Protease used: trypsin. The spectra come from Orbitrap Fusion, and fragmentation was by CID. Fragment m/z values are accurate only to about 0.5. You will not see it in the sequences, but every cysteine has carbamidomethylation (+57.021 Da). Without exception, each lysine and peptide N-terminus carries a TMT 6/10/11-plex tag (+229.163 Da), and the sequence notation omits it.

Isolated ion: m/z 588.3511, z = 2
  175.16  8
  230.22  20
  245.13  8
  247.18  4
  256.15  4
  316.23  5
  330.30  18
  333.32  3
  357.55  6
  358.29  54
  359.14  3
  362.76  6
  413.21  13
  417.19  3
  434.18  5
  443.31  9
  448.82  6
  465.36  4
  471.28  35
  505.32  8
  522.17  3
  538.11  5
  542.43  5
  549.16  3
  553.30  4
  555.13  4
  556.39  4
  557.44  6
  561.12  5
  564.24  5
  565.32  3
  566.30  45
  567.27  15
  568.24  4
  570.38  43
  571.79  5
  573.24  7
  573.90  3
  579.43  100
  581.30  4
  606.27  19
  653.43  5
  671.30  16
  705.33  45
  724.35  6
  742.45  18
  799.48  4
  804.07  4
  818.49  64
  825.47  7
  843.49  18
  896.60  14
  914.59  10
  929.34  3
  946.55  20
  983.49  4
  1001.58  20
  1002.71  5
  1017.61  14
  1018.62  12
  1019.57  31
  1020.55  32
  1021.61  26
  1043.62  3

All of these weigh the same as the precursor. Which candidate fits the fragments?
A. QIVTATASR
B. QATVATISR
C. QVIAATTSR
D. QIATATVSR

QIVTATASR, listed as A. The b and y ion matches total 15 for A, 5 for B, 8 for C and 8 for D.

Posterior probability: 0.99
Fragment annotation: [(175.16, "y1"), (245.13, "y2-NH3"), (316.23, "y3-NH3"), (330.30, "a1"), (333.32, "y3"), (358.29, "b1"), (359.14, "b1 isotope"), (417.19, "y4-NH3"), (434.18, "y4"), (443.31, "a2"), (471.28, "b2"), (505.32, "y5"), (542.43, "a3"), (553.30, "b3-NH3"), (570.38, "b3"), (579.43, "precursor-H2O²⁺"), (606.27, "y6"), (653.43, "b4-H2O"), (671.30, "b4"), (705.33, "y7"), (724.35, "b5-H2O"), (742.45, "b5"), (818.49, "y8"), (825.47, "b6-H2O"), (843.49, "b6"), (896.60, "b7-H2O"), (914.59, "b7"), (983.49, "b8-H2O"), (1001.58, "b8"), (1002.71, "b8 isotope")]